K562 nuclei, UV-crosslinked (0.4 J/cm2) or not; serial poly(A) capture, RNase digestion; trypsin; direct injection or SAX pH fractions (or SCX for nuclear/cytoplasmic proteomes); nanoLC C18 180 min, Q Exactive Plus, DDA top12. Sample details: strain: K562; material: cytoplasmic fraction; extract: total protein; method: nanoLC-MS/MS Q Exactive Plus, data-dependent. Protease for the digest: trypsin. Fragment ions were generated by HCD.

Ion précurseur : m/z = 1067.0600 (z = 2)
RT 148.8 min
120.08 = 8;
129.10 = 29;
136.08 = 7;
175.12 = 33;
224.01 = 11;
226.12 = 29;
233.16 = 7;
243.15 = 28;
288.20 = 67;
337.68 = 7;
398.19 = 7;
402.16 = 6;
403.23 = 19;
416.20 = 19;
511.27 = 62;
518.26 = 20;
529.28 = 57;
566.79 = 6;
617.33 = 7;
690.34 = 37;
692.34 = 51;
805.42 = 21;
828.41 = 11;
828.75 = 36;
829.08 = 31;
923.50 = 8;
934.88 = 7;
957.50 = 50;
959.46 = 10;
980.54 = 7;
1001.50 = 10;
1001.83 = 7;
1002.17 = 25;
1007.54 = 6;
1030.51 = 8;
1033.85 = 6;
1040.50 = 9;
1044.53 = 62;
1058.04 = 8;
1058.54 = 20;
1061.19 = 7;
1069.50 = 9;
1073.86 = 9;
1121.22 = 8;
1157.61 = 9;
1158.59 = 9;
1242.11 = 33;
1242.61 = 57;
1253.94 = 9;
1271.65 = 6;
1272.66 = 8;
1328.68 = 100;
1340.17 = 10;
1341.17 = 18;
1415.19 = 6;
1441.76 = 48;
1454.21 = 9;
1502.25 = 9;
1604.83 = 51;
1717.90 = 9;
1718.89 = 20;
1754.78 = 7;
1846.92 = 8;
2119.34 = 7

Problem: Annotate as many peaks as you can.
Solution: y1 +R (175.12), y2 +L (288.20), y3 +D (403.23), y4 +D (518.26), y6 +TA (690.34), y9 +PAV (957.50), y10 +S (1044.53), y11 +L (1157.61), y12 +N (1271.65), y13 +G (1328.68), y14 +I (1441.76), y15 +Y (1604.83), y16 +L (1717.90), y17^2 +K (923.50), y18^2 +N (980.54), b3 +[Acetyl]-MNK (416.20), b4 +L (529.28), b5 +Y (692.34), b6 +I (805.42), b3-H2O (398.19), b4-H2O (511.27), b8-NH3 (959.46), b10-H2O (1158.59), parent-H2O^2 (1058.04), parent-NH3^2 (1058.54), internal-NK (243.15), imm. Y (136.08), y12 isotope (1272.66)

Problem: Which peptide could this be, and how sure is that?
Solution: [Acetyl]-MNKLYIGNLSPAVTADDLR
Match confidence: 99%

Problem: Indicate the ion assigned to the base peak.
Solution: Identity of m/z 1328.68: y13 - the last 13 residues (GNLSPAVTADDLR), charge 1+.

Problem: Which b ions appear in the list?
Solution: b3, b4, b5 and b6.

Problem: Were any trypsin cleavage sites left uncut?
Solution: The peptide has 1, after K3.

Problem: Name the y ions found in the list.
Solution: y1, y2, y3, y4, y6, y9, y10, y11, y12, y13, y14, y15, y16, y17 and y18.